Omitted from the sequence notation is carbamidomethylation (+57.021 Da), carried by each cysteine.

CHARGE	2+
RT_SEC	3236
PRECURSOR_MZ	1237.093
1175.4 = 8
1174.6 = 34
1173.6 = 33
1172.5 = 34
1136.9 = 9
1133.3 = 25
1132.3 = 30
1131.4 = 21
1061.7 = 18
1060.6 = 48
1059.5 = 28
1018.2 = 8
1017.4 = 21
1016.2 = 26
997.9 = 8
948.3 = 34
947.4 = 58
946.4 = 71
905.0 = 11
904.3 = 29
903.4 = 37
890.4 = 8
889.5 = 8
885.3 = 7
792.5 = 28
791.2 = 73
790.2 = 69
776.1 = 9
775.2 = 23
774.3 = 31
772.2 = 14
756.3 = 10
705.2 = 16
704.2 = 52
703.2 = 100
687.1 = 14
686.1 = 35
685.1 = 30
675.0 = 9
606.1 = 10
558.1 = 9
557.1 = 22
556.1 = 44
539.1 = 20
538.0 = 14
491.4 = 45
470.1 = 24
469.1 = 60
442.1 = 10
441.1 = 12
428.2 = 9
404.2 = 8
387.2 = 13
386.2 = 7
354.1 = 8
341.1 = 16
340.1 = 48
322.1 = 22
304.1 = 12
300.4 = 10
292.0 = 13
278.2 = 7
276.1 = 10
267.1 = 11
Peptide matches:
1. DSHESFAELDAVIIGVSPDSQEK | almost certain
Chemical formula: C106H165N27O41
Calculated monoisotopic mass: 2472.1656 Da
Bond coverage: 14 of 22
Organism: Bacillus subtilis
Order not shown by the fragments: D1-H3, F6-A7, L9-D10, A11-V12, S17-P18, D19-S20, E22-K23
Identified fragments:
| m/z | ion |
|---|---|
| 276.1 | y(2) |
| 404.2 | y(3) |
| 606.1 | y(5) |
| 790.2 | y(7) |
| 889.5 | y(8) |
| 946.4 | y(9) |
| 1059.5 | y(10) |
| 1172.5 | y(11) |
| 340.1 | b(3) |
| 469.1 | b(4) |
| 556.1 | b(5) |
| 774.3 | b(7) |
| 903.4 | b(8) |
| 1131.4 | b(10) |
| 386.2 | y(3)-H2O |
| 387.2 | y(3)-NH3 |
| 322.1 | b(3)-H2O |
| 685.1 | b(6)-H2O |
| 756.3 | b(7)-H2O |
| 885.3 | b(8)-H2O |
| 441.1 | a(4) |
| 703.2 | y(6) or b(6) |
| 470.1 | b(4) iso1 |
| 557.1 | b(5) iso1 |

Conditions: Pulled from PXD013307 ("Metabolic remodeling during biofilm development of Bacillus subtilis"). The sample is from Bacillus subtilis subsp. subtilis NCIB 3610 = ATCC 6051 = DSM 10. Digestion enzyme: trypsin. The peptide ions were fragmented by HCD. The fragment scans are low resolution (about ±0.5 m/z).